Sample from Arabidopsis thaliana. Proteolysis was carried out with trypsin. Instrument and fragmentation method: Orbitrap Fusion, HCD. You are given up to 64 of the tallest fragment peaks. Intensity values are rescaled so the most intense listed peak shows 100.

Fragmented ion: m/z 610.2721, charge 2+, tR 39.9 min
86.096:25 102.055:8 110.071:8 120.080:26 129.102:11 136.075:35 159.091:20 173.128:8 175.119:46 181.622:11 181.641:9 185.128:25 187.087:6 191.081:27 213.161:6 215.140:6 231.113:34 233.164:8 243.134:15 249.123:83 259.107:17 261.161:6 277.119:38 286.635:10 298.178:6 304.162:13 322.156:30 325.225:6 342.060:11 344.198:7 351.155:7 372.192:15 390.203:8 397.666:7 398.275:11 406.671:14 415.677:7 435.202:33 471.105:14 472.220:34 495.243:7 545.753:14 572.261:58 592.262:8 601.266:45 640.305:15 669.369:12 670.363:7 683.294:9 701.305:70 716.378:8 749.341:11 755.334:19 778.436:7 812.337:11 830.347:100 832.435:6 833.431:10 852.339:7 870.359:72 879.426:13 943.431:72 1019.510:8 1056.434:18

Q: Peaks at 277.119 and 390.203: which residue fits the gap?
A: A gap of 113.084 fits leucine or isoleucine (L/I), residue mass 113.084.

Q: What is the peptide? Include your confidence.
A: EFLEEHMER (99%)

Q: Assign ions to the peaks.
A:
175.119,y1 +R
304.162,y2 +E
435.202,y3 +M
572.261,y4 +H
286.635,y4(2+)
701.305,y5 +E
351.155,y5(2+)
830.347,y6 +E
415.677,y6(2+)
943.431,y7 +L
472.220,y7(2+)
545.753,y8(2+) +F
277.119,b2 +EF
390.203,b3 +L
683.294,y5-H2O
812.337,y6-H2O
406.671,y6-H2O(2+)
259.107,b2-H2O
372.192,b3-H2O
102.055,a1
249.123,a2
601.266,parent-H2O(2+)
215.140,internal-LE-CO
233.164,internal-FL-CO
243.134,internal-LE
261.161,internal-FL
86.096,imm. L/I
110.071,imm. H
120.080,imm. F

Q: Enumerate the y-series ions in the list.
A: y1, y2, y3, y4, y5, y6, y7 and y8.

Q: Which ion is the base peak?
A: The ion at m/z 830.347 is y6, corresponding to the last 6 residues (EEHMER), charge 1+.

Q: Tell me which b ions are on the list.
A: b2 and b3.